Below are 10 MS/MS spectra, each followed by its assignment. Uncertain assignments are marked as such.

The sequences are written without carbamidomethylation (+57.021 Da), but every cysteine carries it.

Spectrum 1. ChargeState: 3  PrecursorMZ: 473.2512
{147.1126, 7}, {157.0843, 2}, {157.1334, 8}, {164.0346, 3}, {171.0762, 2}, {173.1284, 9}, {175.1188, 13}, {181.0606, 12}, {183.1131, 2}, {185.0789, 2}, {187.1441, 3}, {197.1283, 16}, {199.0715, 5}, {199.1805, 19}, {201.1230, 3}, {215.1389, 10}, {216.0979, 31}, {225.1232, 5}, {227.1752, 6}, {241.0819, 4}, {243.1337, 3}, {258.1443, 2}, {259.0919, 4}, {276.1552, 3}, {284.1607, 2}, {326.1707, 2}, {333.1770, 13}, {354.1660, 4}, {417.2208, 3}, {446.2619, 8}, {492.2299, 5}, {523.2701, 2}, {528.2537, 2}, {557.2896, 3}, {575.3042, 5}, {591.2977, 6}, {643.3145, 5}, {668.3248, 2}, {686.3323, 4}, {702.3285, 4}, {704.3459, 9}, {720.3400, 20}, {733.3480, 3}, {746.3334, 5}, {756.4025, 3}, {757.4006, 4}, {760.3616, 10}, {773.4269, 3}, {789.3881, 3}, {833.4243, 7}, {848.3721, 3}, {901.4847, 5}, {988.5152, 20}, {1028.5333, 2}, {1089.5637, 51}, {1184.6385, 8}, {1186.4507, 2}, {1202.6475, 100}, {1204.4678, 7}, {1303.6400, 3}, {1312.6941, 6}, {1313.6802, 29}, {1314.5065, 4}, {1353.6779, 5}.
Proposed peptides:
1. SQLTSQLEEARR 0.99
Modifications: none | Calculated mass: 1416.7321 Da | Intensity explained: 58% | Stretches of unproven order: S1-Q2, L7-R11
Ions assigned: 175.1188 = y1, 187.1441 = internal-LT-CO, 197.1283 = internal-LT-H2O, 199.0715 = b2-NH3, 215.1389 = internal-LT, 216.0979 = b2, 225.1232 = internal-LE-H2O, 241.0819 = internal-EE-H2O, 243.1337 = internal-LE, 259.0919 = internal-EE, 643.3145 = y5-NH3, 756.4025 = y6-NH3, 773.4269 = y6, 901.4847 = y7, 988.5152 = y8, 1089.5637 = y9, 1184.6385 = y10-H2O, 1202.6475 = y10, 1312.6941 = y11-H2O, 1313.6802 = y11-NH3

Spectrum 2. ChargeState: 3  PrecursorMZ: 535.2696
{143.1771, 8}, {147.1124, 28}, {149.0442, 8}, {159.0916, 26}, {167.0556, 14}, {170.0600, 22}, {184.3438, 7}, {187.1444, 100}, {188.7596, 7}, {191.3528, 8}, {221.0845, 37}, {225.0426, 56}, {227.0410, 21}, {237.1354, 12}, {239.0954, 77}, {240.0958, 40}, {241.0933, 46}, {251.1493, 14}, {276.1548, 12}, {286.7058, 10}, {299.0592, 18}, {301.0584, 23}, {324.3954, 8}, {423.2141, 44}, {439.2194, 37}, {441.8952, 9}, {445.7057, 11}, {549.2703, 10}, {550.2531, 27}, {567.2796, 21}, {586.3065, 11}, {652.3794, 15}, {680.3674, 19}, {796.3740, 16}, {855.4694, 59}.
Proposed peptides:
1. WVHLMEQLQYEK 0.99
Modifications: none | Calculated mass: 1602.7864 Da | Intensity explained: 27% | Stretches of unproven order: W1-H3, L4-E6
Ions assigned: 147.1124 = y1, 159.0916 = immonium W, 276.1548 = y2, 423.2141 = b3, 439.2194 = y3, 549.2703 = y4-H2O, 550.2531 = y4-NH3, 567.2796 = y4, 680.3674 = y5, 796.3740 = b6

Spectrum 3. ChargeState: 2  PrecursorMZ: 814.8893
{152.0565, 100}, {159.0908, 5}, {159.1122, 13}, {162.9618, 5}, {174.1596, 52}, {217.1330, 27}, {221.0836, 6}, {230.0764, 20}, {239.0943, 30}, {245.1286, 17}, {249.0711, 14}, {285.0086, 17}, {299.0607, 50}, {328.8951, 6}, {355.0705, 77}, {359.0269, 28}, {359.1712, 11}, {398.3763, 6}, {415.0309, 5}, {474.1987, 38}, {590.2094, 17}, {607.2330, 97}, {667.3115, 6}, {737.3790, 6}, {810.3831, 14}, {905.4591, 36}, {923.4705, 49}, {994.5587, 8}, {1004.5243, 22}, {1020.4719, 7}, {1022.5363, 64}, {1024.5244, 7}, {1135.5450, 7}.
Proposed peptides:
1. SVAQWHTLVPFNDD 0.90
Modifications: none | Calculated mass: 1627.7631 Da | Intensity explained: 44% | Stretches of unproven order: S1-T7, P10-N12
Ions assigned: 159.0908 = immonium W, 159.1122 = a2, 249.0711 = y2, 359.1712 = internal-PFN, 474.1987 = internal-PFND, 590.2094 = y5-NH3, 607.2330 = y5, 810.3831 = b7, 905.4591 = b8-H2O, 923.4705 = b8, 1004.5243 = b9-H2O, 1022.5363 = b9

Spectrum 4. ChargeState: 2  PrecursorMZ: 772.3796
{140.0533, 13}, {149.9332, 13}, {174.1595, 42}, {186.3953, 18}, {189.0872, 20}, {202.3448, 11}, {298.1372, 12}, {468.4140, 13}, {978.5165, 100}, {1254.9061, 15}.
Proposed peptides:
1. TSVDYPISYEELK 0.60
Ions assigned: 189.0872 = b2, 978.5165 = y8

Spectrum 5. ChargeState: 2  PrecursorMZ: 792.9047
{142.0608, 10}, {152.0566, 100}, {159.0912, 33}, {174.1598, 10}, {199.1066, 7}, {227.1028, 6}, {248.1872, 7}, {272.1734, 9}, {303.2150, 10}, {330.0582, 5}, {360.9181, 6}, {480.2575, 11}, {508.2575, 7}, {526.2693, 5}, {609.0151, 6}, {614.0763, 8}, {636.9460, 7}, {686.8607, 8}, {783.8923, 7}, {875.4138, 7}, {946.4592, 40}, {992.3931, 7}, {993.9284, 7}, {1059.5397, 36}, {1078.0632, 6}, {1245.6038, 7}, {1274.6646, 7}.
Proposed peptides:
1. EPLWIAVNDEDRK 0.99
Modifications: none | Calculated mass: 1583.7944 Da | Intensity explained: 43% | Stretches of unproven order: E1-P2, V7-D11, R12-K13
Ions assigned: 159.0912 = immonium W, 199.1066 = a2, 227.1028 = b2, 303.2150 = y2, 508.2575 = b4-H2O, 526.2693 = b4, 783.8923 = p-H2O++, 875.4138 = y7, 946.4592 = y8, 1059.5397 = y9, 1245.6038 = y10

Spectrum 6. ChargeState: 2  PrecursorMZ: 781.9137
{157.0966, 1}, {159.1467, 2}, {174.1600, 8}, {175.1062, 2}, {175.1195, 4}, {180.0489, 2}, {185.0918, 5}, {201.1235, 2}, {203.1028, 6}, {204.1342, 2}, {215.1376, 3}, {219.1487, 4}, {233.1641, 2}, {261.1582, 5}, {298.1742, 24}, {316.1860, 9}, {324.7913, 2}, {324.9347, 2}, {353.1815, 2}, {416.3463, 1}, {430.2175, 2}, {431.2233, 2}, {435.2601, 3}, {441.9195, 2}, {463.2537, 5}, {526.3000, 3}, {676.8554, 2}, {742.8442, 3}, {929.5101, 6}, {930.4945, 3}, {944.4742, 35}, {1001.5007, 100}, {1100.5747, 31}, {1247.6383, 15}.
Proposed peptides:
1. TTIFVGPTSEQNLR 0.90
Modifications: none | Calculated mass: 1561.8100 Da | Intensity explained: 84% | Stretches of unproven order: P7-L13
Ions assigned: 157.0966 = internal-VG, 175.1062 = a2, 175.1195 = y1, 185.0918 = b2-H2O, 203.1028 = b2, 215.1376 = internal-TI, 233.1641 = internal-IF-CO, 261.1582 = internal-IF, 298.1742 = b3-H2O, 316.1860 = b3, 435.2601 = a4, 463.2537 = b4, 944.4742 = y8, 1001.5007 = y9, 1100.5747 = y10, 1247.6383 = y11

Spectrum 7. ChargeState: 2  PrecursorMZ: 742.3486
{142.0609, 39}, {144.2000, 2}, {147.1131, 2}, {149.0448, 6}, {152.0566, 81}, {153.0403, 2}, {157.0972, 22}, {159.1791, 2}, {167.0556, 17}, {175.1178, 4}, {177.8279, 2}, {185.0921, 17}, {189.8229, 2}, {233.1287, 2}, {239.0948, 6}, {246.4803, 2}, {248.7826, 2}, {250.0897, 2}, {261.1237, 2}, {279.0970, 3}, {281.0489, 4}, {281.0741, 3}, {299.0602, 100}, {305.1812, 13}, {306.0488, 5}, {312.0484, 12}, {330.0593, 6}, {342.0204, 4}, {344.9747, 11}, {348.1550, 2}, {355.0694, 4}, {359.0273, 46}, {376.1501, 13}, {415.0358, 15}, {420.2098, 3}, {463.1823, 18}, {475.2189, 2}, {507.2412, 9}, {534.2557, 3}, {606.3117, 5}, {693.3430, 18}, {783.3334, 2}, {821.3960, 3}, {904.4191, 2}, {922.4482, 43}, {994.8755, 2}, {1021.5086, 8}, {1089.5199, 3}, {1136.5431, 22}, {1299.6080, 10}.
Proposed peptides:
1. SPYDVTQSVSDTGK 0.99
Modifications: none | Calculated mass: 1482.6838 Da | Intensity explained: 35% | Stretches of unproven order: S1-P2, T12-G13
Ions assigned: 147.1131 = y1, 157.0972 = a2, 185.0921 = b2, 305.1812 = y3, 348.1550 = b3, 376.1501 = internal-PYD, 420.2098 = y4, 463.1823 = b4, 475.2189 = internal-PYDV, 507.2412 = y5, 606.3117 = y6, 693.3430 = y7, 821.3960 = y8, 922.4482 = y9, 1021.5086 = y10, 1136.5431 = y11, 1299.6080 = y12

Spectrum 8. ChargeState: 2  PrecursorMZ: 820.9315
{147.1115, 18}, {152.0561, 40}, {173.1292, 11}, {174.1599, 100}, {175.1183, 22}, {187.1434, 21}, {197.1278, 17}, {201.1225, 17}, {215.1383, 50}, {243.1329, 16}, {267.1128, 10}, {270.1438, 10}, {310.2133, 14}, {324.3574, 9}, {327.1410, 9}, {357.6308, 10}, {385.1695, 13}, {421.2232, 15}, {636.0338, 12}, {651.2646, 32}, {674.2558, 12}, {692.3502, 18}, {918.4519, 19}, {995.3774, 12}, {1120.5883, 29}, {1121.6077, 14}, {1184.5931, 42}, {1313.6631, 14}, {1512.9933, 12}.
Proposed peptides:
1. LTIEGSETYLIVM[Oxidation]R 0.90
Modifications: oxidation on M13 | Calculated mass: 1639.8491 Da | Intensity explained: 34% | Stretches of unproven order: L1-T2, I3-E4, G5-I11, V12-M13
Ions assigned: 175.1183 = y1, 187.1434 = a2, 197.1278 = b2-H2O, 215.1383 = b2, 310.2133 = b3-H2O, 421.2232 = y3, 1120.5883 = y10-CH4SO, 1184.5931 = y10

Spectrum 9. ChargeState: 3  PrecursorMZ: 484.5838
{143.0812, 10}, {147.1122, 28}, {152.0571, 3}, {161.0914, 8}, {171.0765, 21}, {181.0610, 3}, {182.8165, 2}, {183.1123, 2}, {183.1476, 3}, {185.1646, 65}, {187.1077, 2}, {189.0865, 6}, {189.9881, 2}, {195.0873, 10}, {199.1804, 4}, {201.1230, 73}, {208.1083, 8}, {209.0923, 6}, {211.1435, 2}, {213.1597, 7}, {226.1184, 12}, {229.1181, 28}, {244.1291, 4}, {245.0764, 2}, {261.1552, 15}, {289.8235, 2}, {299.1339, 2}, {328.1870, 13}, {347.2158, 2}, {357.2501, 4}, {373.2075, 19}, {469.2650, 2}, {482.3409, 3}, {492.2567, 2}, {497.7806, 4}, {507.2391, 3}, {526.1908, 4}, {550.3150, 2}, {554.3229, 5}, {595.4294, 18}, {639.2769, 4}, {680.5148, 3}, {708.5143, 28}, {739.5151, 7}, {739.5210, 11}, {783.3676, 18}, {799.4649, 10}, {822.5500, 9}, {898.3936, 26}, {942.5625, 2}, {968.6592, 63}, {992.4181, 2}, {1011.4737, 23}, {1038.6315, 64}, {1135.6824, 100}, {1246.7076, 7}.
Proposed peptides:
1. LVDILDSGEHPEK 0.99
Modifications: none | Calculated mass: 1450.7304 Da | Intensity explained: 26% | Stretches of unproven order: L1-V2, S7-H10, P11-E12
Ions assigned: 147.1122 = y1, 185.1646 = a2, 187.1077 = y3++, 213.1597 = b2, 328.1870 = b3, 373.2075 = y3, 492.2567 = y4-H2O, 783.3676 = y7, 898.3936 = y8, 1011.4737 = y9

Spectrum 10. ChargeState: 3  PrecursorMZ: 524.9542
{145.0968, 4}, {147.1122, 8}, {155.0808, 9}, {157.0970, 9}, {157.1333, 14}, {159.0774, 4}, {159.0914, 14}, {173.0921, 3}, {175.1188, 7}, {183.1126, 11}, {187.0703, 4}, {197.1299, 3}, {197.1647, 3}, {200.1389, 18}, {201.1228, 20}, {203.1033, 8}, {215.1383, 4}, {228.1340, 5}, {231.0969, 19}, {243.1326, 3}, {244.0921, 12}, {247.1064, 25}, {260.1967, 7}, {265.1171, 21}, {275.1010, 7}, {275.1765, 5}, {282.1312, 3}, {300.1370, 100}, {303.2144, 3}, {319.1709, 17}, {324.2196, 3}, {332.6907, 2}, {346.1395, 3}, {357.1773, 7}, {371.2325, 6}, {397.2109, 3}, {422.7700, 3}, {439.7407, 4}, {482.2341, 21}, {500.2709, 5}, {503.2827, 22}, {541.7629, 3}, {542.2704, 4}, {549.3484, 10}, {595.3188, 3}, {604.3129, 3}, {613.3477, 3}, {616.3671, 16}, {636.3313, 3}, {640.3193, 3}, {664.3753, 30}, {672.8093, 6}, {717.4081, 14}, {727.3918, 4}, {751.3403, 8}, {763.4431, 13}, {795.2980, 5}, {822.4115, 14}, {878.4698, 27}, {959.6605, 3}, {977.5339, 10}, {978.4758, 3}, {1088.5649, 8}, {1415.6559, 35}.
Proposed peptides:
1. KIEELNETIDQLK 0.90
Modifications: none | Calculated mass: 1571.8407 Da | Intensity explained: 12% | Stretches of unproven order: K1-E3, D10-Q11
Ions assigned: 147.1122 = y1, 260.1967 = y2, 371.2325 = b3, 500.2709 = b4, 503.2827 = y4, 613.3477 = b5, 616.3671 = y5, 717.4081 = y6, 727.3918 = b6

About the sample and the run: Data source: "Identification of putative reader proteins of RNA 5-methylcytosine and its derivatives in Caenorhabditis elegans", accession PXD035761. This one is from Caenorhabditis elegans. RNA pulldown study to find proteins that read 5-methylcytosine (m5C) and its oxidised derivatives (hm5C, hm5Cm, f5C) in C. elegans. Biotinylated RNA baits carrying modified cytosines in single-strand, double-strand and loop contexts were incubated with whole-worm lysates from gravid adults, with beads-only and unmodified-C baits as controls, in biological triplicate. Proteins were digested with trypsin. The data come from Q Exactive. Charge deconvolution was applied to those fragments whose charge was readable.